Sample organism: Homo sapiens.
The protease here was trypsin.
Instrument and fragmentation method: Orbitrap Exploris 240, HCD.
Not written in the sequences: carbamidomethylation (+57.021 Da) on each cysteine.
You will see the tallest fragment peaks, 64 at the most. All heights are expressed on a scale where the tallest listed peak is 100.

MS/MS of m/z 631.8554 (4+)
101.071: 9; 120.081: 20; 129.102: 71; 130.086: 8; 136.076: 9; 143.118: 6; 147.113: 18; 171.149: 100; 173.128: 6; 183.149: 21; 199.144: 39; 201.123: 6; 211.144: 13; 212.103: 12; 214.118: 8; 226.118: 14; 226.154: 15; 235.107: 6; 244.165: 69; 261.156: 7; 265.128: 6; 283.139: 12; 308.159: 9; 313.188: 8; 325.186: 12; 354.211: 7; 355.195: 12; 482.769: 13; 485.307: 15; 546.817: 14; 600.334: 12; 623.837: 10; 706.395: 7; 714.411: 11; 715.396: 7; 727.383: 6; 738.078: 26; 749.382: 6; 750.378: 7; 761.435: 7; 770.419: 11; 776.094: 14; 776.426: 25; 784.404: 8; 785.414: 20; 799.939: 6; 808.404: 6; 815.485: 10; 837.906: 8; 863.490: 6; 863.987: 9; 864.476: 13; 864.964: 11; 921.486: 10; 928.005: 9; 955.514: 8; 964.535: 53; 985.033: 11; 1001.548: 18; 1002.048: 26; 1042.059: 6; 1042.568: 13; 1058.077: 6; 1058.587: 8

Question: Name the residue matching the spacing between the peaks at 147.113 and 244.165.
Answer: Observed difference: 97.052. Matching residue: proline (P). Residue mass: 97.053.

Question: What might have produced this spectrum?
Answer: VVNPLFEKRPKNFGIGQDIQPK
Certainty: secure, 99%

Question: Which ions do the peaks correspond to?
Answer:
  171.149 a2
  129.102 y1-H2O
  244.165 y2
  199.144 b2
  1002.048 y17++ isotope
  738.078 y19+++
  776.426 y20+++ isotope
  183.149 internal PL-CO
  120.081 imm. F
  785.414 y7
  147.113 y1
  1001.548 y17++
  226.154 y2-H2O
  485.307 y4
  776.094 y20+++
  226.118 internal QP
  211.144 internal PL
  600.334 y5
  325.186 internal NPL
  355.195 y3-NH3
  212.103 internal NP
  928.005 y16++
  863.987 y15++ isotope
  101.071 imm. Q
  130.086 y1-NH3
  313.188 b3
  214.118 internal VN
  955.514 y9
  354.211 y3-H2O
  863.490 y15++

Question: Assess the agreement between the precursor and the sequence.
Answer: Calculation gives m/z 631.8563, hence an error of -1.5 ppm.